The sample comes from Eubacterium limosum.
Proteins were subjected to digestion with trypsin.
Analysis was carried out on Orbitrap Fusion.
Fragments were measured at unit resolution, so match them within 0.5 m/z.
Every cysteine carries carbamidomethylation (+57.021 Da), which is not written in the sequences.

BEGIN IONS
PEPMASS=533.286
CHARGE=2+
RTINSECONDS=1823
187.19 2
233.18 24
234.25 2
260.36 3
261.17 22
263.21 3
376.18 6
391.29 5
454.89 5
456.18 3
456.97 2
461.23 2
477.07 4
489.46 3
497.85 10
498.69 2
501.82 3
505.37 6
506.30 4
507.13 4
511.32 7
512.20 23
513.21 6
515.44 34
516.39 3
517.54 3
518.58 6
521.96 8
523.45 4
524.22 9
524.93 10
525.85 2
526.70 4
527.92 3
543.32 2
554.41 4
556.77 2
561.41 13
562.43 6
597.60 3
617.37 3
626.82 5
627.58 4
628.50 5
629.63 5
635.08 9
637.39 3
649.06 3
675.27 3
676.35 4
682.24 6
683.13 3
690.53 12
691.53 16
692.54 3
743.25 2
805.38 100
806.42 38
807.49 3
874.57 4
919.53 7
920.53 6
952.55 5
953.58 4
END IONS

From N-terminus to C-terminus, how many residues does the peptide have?
The peptide has 9 residues.

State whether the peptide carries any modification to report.
No.

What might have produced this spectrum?
LFDEGLMIK, 99%

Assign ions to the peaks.
233.18: a2; 260.36: y2; 261.17: b2; 376.18: b3; 391.29: y3; 505.37: b4; 524.22: prec-H2O++; 561.41: y5; 675.27: b6; 690.53: y6; 805.38: y7; 919.53: b8; 952.55: y8

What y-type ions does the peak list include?
y2, y3, y5, y6, y7 and y8.

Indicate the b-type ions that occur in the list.
b2, b3, b4, b6 and b8.

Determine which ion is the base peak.
m/z 805.38 is assigned as y7, that is, the last 7 residues (DEGLMIK), charge 1+.